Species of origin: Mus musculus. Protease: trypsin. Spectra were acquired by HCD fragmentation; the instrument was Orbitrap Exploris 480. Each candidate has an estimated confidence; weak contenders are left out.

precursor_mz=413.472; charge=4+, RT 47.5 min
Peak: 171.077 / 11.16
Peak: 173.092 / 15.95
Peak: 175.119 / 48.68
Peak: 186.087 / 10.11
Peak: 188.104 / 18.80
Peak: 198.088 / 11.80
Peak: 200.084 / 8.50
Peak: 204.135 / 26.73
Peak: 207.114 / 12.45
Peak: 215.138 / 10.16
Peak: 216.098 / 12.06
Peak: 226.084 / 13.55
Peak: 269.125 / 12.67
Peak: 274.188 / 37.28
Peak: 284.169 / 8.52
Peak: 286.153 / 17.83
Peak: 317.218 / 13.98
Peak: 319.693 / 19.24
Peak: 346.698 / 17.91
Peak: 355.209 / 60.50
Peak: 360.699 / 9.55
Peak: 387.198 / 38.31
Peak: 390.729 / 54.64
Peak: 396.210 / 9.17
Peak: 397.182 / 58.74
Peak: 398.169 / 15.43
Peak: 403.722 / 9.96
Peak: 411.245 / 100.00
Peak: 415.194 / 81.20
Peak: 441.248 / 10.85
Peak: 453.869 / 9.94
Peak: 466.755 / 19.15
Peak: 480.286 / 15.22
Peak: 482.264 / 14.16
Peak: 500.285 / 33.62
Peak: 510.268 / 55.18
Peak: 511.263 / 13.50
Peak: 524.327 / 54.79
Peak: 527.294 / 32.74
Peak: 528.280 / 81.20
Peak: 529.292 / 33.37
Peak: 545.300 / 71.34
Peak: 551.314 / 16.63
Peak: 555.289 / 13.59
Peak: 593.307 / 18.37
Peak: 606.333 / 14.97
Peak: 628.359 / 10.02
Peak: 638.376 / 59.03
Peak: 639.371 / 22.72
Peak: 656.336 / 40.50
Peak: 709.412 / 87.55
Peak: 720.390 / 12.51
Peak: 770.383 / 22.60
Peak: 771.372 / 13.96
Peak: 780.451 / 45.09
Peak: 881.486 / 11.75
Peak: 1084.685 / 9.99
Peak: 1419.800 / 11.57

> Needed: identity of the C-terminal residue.
Arginine (R)

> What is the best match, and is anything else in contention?
* ERELQNTAANLHVR | 0.99

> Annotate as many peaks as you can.
| m/z | ion |
|---|---|
| 411.25 | y3+ |
| 709.41 | y6+ |
| 415.19 | b3+ |
| 528.28 | b4+ |
| 355.21 | y6++ |
| 638.38 | y5+ |
| 397.18 | b3-H2O+ |
| 510.27 | b4-H2O+ |
| 524.33 | y4+ |
| 390.73 | y7++ |
| 175.12 | y1+ |
| 780.45 | y7+ |
| 656.34 | b5+ |
| 387.20 | a3+ |
| 274.19 | y2+ |
| 500.29 | a4+ |
| 527.29 | int(RELQ) |
| 770.38 | b6+ |
| 319.69 | y5++ |
| 188.10 | int(NT-CO) |
| 346.70 | y6-NH3++ |
| 286.15 | b2+ |
| 173.09 | int(TA) |
| 398.17 | b3-NH3+ |
| 269.13 | b2-NH3+ |
| 216.10 | int(NT) |
| 198.09 | int(NT-H2O) |
| 881.49 | y8+ |
| 441.25 | y8++ |
| 186.09 | int(AN) |

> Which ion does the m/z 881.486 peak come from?
The ion at m/z 881.486 is y8+, corresponding to the last 8 residues (TAANLHVR), charge 1+.

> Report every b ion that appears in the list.
b2, b3, b4, b5 and b6.

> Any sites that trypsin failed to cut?
Cleavage was missed after R2, for a total of 1.